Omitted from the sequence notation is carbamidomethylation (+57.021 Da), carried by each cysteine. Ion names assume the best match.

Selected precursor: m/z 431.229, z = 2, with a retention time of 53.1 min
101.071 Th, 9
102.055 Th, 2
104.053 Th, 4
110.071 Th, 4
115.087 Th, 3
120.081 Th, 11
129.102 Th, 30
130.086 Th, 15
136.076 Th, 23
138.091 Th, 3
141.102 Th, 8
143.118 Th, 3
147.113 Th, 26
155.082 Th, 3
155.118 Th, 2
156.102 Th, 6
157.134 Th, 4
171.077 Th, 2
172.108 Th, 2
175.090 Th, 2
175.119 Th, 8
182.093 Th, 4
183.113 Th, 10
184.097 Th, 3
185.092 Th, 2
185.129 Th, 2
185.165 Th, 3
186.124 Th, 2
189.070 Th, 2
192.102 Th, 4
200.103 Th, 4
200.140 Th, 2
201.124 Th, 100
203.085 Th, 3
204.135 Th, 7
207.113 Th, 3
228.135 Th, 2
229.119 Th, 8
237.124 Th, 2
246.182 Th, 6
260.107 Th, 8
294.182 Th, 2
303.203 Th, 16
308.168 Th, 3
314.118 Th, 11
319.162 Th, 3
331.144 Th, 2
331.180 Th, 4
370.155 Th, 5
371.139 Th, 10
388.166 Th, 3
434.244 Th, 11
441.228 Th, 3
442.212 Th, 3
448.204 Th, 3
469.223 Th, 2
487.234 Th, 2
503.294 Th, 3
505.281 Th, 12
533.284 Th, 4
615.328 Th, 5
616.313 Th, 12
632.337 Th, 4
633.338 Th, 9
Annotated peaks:
ion	m/z
y1 +K	147.113
y2 +V	246.182
y3 +G	303.203
y4 +M	434.244
y5 +A	505.281
y6 +Q	633.338
b2 +DL	229.119
y1-H2O	129.102
y1-NH3	130.086
y6-NH3	616.313
a2	201.124
internal-QA-CO	172.108
internal-AM-CO	175.090
internal-MG	189.070
internal-QA	200.103
internal-AM	203.085
internal-AMG	260.107
internal-QAM	331.144
internal-QAMG	388.166
immonium Q	101.071
immonium M	104.053
Plausible peptides:
1. DLQAMGVK	99%
Share of listed intensity explained: 60% | Bonds covered: 6 of 7 | Protein match: Fructose-1,6-bisphosphatase (glpX, D5RCD7) | Protein positions: 183-190 | Measured neutral mass: 860.443 Da | Order taken from the database: D1-L2

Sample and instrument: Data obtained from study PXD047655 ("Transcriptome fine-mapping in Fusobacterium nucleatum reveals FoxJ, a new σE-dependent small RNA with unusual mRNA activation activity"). Species sampled: Fusobacterium nucleatum subsp. nucleatum ATCC 23726. Recorded for this sample: strain: ATCC 23726; material: cells; genome: NZ_CP028109.1. Proteins were cut into peptides with trypsin. MS2 spectra: HCD, acquired on Orbitrap Fusion.